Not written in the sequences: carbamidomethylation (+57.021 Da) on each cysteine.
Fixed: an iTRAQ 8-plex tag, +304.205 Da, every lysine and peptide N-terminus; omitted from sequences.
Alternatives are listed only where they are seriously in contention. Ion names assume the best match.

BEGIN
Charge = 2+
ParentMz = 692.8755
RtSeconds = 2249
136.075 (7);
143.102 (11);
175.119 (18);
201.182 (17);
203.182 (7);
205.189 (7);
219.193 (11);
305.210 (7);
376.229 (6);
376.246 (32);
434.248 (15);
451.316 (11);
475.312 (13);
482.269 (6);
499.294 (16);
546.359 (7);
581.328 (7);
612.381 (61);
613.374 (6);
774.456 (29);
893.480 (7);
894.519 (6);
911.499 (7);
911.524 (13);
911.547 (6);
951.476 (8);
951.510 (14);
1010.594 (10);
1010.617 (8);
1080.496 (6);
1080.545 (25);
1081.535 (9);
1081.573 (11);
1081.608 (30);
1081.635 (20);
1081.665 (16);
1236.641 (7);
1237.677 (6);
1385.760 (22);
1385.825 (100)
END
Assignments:
y1 +R	175.119
y8	951.510
b1 +E	434.248
b2 +F	581.328
b5 +LLS	894.519
tag ion	305.210
Proposed peptides:
1. EFLLSMANR	highly likely
Modifications: only the fixed ones
Calculated monoisotopic mass: 1383.7487 Da
Matched intensity: 11%
Bond coverage: 4 of 8
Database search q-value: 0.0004
Taxon: Felis catus
Precursor neutral mass: 1383.736 Da

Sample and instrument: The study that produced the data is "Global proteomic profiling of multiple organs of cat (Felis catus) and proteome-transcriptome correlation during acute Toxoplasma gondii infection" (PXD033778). The sample comes from Felis catus. Recorded for this sample: time: 7 days post-infection. The enzyme used for digestion was trypsin. The instrument was TripleTOF 5600.